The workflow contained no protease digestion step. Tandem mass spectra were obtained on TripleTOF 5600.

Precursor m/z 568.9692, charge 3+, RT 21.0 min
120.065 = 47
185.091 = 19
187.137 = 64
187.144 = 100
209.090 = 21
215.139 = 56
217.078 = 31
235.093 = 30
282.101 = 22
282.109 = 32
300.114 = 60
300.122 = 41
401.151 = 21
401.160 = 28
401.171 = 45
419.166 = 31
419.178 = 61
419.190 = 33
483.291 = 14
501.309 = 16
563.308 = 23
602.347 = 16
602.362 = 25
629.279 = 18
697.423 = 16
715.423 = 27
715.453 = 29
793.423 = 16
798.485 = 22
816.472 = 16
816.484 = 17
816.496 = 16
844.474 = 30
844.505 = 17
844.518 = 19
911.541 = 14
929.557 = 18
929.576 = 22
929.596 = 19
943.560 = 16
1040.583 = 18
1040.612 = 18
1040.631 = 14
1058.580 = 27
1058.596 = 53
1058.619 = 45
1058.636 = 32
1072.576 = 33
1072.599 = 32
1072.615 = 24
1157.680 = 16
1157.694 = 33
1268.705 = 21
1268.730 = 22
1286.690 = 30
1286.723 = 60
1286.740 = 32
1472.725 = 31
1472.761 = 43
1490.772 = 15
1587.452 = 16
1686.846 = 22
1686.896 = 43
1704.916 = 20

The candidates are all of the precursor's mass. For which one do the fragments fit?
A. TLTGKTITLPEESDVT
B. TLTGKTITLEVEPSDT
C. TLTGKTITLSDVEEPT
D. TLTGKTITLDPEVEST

Candidate B, TLTGKTITLEVEPSDT.

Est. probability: 99%
Interpreted peaks: y1 (120.065) | internal-PS (185.091) | a2 (187.144) | b2 (215.139) | y2-H2O (217.078) | y2 (235.093) | internal-PSD-H2O (282.109) | internal-PSD (300.122) | y4-H2O (401.171) | y4 (419.178) | b5-H2O (483.291) | b5 (501.309) | p-NH3^3+ (563.308) | b6 (602.347) | y6-H2O (629.279) | b7-H2O (697.423) | b7 (715.423) | b15^2+ (793.423) | b8-H2O (798.485) | b8 (816.484) | b9-H2O (911.541) | b9 (929.576) | b10-H2O (1040.612) | b10 (1058.619) | b11 (1157.680) | b12-H2O (1268.705) | b12 (1286.723) | y14-H2O (1472.761) | y14 (1490.772) | p (1704.916)